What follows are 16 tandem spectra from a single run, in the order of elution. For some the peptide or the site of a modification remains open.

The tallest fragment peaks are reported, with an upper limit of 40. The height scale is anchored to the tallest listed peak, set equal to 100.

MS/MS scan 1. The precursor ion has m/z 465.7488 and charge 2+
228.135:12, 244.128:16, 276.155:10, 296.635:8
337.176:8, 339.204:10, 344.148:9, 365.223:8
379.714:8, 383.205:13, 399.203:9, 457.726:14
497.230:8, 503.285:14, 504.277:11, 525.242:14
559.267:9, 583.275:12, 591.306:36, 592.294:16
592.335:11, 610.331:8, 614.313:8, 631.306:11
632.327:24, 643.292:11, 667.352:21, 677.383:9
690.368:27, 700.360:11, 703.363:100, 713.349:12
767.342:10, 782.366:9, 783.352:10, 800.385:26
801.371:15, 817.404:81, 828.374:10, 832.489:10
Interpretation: LNAENIEK
How sure: 99%
PTMs: none
Formula: C39H67N11O15
Bonds covered: 5 of 7
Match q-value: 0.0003
Order not fixed by the main ion series: N5-I6, E7-K8
Explained peaks: 228.135 -> b2; 276.155 -> y2; 503.285 -> y4; 614.313 -> y5-H2O; 632.327 -> y5; 703.363 -> y6; 800.385 -> y7-NH3; 817.404 -> y7

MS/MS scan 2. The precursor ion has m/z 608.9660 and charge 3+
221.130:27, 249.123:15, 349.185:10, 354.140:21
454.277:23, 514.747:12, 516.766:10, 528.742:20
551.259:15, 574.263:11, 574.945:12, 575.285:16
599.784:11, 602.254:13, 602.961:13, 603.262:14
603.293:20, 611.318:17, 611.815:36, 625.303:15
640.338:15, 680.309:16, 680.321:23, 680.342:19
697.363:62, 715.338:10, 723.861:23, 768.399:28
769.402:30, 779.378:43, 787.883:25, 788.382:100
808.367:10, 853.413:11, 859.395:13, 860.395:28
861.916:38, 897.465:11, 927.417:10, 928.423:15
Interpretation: unassigned
Seems to contain ions of: TFESHPIDQAGADHGIK (3+, m/z 608.29): 249.123 -> b2; 454.277 -> y4; 602.254 -> b5; 640.338 -> y6; 697.363 -> y7; 768.399 -> y8; 927.417 -> b8

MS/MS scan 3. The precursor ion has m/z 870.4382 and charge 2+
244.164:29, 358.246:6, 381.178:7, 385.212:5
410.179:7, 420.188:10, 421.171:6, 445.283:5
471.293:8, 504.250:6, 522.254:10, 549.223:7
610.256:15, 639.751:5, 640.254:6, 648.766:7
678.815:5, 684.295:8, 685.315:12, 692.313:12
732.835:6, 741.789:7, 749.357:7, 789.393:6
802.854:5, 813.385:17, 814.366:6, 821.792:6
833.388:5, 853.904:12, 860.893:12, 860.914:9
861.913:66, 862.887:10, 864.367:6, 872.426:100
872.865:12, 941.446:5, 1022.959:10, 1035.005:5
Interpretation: KYTEYQQEQANLPK
How sure: 99%
PTMs: none
Formula: C77H118N20O26
Bonds covered: 7 of 13
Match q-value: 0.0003
Order not fixed by the main ion series: K1-E4, E8-A10, P13-K14
Explained peaks: 244.164 -> y2; 420.188 -> YQQ internal; 421.171 -> EYQ internal; 471.293 -> y4; 504.250 -> b4-H2O; 522.254 -> b4; 685.315 -> b5; 692.313 -> b11++; 813.385 -> b6; 861.913 -> precursor-NH3++; 941.446 -> b7

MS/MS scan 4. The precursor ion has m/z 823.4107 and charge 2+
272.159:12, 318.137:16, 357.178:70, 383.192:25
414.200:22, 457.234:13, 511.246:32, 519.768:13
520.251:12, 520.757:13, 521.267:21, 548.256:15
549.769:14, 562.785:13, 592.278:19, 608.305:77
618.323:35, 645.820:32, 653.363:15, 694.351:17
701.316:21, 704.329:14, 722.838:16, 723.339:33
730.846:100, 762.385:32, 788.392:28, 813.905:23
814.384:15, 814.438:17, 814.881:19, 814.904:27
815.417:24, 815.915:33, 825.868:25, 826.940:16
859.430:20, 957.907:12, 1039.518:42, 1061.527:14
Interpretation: no confident match

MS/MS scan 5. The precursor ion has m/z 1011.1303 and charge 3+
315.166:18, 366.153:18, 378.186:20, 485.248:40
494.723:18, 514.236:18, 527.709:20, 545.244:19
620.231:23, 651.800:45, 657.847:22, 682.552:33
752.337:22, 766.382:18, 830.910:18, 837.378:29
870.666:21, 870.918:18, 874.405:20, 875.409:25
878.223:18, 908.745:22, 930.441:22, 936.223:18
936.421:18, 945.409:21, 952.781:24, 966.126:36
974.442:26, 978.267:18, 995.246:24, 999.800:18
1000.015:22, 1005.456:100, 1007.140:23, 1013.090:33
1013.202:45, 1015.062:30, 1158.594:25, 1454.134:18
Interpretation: no confident match

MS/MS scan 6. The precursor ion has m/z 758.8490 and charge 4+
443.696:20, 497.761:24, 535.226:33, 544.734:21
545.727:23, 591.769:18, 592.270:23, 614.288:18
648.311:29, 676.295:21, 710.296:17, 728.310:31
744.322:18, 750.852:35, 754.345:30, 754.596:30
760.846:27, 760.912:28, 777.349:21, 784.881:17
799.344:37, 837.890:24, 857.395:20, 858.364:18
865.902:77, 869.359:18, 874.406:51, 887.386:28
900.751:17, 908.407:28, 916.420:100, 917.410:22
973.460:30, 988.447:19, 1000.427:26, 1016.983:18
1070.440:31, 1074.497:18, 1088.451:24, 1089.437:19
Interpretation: unassigned

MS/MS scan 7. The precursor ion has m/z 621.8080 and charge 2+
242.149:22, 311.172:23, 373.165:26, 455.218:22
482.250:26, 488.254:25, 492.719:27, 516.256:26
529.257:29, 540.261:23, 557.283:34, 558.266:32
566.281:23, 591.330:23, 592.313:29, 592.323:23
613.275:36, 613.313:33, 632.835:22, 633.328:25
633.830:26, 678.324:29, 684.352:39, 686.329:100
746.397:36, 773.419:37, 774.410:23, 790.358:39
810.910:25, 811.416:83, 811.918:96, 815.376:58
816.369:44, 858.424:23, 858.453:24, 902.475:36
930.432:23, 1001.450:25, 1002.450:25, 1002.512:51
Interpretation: LGAWEGAYGYR
How sure: 65%
Explained peaks: 242.149 -> b3; 492.719 -> y8-NH3++; 540.261 -> y4-H2O; 558.266 -> y4; 613.275 -> precursor-NH3++; 686.329 -> y6; 815.376 -> y7; 1001.450 -> y8; 1002.450 -> y8 13C

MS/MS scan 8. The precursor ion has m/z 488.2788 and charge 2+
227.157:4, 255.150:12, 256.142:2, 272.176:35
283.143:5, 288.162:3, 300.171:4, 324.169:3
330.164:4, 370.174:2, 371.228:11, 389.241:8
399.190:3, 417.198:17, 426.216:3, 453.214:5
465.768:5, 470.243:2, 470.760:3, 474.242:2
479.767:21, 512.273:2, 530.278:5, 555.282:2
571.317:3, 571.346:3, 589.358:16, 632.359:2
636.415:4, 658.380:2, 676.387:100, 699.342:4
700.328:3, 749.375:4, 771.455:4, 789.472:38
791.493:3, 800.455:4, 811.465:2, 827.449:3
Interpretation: no confident match

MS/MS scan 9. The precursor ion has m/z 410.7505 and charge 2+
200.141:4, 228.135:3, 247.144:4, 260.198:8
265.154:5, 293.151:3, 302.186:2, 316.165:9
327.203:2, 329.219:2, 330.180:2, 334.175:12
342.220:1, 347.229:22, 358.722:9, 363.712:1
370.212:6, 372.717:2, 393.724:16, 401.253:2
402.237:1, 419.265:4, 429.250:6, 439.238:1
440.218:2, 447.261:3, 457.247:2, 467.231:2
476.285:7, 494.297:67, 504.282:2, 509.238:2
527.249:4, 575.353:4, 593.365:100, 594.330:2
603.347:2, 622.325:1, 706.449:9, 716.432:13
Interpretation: unknown

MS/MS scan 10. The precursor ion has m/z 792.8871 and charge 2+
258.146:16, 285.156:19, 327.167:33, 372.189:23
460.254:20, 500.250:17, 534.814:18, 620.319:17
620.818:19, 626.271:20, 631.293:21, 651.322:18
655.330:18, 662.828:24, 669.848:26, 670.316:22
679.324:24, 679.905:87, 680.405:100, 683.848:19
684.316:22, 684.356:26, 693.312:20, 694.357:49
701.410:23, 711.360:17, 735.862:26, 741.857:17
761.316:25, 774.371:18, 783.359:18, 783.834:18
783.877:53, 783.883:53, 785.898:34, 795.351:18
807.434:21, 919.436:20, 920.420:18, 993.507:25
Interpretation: NIGSGYGEIAYLGDR
How sure: 99%
PTMs: none
Formula: C69H105N19O24
Bonds covered: 8 of 14
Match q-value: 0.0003
Order not fixed by the main ion series: G5-Y6, G7-E8, A10-Y11, L12-R15
Explained peaks: 258.146 -> IGS internal; 285.156 -> b3; 372.189 -> b4; 460.254 -> y4; 631.293 -> b7-H2O; 670.316 -> y13-H2O++; 679.324 -> y13++; 694.357 -> y6; 735.862 -> y14++; 761.316 -> b8-NH3; 783.883 -> precursor-H2O++; 807.434 -> y7; 919.436 -> y8-NH3; 993.507 -> y9

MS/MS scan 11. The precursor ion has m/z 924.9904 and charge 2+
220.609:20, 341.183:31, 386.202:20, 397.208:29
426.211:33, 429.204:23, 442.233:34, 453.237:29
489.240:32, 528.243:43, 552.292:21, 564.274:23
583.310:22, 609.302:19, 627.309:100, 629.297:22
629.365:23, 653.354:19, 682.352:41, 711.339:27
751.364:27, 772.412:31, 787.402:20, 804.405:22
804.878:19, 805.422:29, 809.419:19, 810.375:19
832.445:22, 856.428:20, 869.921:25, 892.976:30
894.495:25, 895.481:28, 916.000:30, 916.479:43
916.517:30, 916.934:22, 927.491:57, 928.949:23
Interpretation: GQDLGGVSIQPTLSVSYK
How sure: 90%
PTMs: none
Formula: C81H133N21O28
Bonds covered: 6 of 17
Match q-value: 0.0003
Order not fixed by the main ion series: G1-Q2, D3-G6, S8-Q10, P11-L13, S14-V15, S16-K18
Explained peaks: 397.208 -> y3; 528.243 -> b6; 583.310 -> y5; 609.302 -> b7-H2O; 627.309 -> b7; 809.419 -> b9-H2O; 832.445 -> y16++; 894.495 -> y8; 916.479 -> precursor-NH3++

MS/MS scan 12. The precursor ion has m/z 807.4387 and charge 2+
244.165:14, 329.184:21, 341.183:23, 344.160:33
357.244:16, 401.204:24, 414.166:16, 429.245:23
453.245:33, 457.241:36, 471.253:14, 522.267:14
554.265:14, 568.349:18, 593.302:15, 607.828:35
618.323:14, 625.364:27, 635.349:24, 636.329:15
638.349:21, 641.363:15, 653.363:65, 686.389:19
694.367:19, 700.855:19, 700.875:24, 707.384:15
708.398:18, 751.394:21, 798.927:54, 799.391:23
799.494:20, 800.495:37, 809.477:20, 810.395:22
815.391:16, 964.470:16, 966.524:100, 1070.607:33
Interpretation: no peptide assigned

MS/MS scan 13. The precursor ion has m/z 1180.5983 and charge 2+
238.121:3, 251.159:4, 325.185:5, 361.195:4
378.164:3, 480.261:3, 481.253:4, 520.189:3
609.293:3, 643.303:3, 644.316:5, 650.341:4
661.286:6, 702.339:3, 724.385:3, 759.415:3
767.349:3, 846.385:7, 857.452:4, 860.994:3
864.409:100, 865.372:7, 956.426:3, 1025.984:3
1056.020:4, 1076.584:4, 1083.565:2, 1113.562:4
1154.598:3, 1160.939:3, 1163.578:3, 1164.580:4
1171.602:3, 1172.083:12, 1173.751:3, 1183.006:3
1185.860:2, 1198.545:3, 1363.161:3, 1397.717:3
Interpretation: HLQTYVNNLNSLVPGTEFEGK
How sure: 90%
PTMs: none
Formula: C105H162N28O34
Bonds covered: 7 of 20
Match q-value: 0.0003
Order not fixed by the main ion series: H1-T4, Y5-L9, S11-L12, G15-T16, E17-K21
Explained peaks: 361.195 -> b3-H2O; 378.164 -> TEF internal; 480.261 -> b4; 609.293 -> y5; 661.286 -> PGTEFE internal; 724.385 -> b6-H2O; 767.349 -> y7; 846.385 -> y8-H2O; 864.409 -> y8; 1083.565 -> b9; 1163.578 -> y11; 1164.580 -> y11 13C; 1171.602 -> precursor-H2O++; 1172.083 -> precursor-NH3++; 1397.717 -> b12

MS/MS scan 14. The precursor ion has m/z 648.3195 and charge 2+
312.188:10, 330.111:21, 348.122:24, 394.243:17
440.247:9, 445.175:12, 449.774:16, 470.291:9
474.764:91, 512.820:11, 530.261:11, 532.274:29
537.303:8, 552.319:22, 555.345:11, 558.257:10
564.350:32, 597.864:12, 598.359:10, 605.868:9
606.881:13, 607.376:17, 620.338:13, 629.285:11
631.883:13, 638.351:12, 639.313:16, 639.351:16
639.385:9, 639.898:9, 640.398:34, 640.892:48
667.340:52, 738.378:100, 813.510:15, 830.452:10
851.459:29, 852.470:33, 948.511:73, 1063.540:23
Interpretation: MTDPIADYLTR
How sure: 99%
PTMs: none
Formula: C56H90N14O19S
Bonds covered: 6 of 10
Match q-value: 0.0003
Order not fixed by the main ion series: M1-T2, Y8-R11
Explained peaks: 330.111 -> b3-H2O; 348.122 -> b3; 445.175 -> b4; 474.764 -> y8++; 530.261 -> a5; 532.274 -> y9++; 552.319 -> y4; 558.257 -> b5; 639.313 -> precursor-H2O++; 667.340 -> y5; 738.378 -> y6; 851.459 -> y7; 948.511 -> y8; 1063.540 -> y9

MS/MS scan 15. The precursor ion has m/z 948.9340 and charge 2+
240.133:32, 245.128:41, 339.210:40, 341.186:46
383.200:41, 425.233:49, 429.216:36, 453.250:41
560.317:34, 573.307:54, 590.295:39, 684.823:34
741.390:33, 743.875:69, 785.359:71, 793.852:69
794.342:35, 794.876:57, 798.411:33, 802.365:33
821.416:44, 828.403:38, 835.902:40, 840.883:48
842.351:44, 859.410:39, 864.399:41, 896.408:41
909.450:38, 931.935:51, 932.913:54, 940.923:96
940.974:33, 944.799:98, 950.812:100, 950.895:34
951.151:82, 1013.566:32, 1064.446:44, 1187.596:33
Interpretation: LKDYQTDFDFNQSLY
How sure: 60%
Explained peaks: 864.399 -> b7

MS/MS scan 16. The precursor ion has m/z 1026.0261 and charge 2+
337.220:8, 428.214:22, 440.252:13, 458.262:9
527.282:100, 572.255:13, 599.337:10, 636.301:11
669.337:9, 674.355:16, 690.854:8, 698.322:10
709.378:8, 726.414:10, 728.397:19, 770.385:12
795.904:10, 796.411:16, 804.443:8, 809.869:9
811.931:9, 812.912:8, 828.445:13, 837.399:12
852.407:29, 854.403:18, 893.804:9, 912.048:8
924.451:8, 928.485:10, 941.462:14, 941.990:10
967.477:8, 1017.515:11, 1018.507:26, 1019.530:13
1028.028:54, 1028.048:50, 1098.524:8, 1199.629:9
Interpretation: AVSTVNGVLGEAVGQMYVEK
How sure: 60%
Explained peaks: 440.252 -> b5-H2O; 458.262 -> b5; 669.337 -> y5; 728.397 -> b8; 854.403 -> y7; 1017.515 -> precursor-NH3++

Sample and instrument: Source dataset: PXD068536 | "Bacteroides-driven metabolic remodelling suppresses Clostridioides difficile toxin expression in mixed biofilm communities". The sample was taken from Phocaeicola dorei CL02T00C15. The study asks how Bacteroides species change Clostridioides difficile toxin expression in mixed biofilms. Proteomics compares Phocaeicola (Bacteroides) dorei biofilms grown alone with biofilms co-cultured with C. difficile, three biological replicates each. Experimental condition: strain: CL02T00C15; medium: SAB+ broth. Proteins were proteolysed with trypsin. Instrument | timsTOF Pro.